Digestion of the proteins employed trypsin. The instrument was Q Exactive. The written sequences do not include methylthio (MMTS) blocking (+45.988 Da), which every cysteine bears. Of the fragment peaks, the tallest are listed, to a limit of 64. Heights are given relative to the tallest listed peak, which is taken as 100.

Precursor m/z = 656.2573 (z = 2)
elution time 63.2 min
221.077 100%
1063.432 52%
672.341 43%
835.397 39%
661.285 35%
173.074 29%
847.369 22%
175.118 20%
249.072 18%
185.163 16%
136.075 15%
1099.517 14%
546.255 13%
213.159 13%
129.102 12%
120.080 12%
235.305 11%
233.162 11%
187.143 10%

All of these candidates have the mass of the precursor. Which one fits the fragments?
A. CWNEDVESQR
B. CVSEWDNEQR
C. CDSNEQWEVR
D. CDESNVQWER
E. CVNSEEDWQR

CVSEWDNEQR, choice B. How many b and y ions match? 1 for A, 6 for B, 1 for C, 1 for D and 3 for E.

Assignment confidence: near certain
Annotated peaks: 175.118 y_1, 221.077 a_2, 249.072 b_2, 546.255 y_4, 661.285 y_5, 847.369 y_6, 1063.432 y_8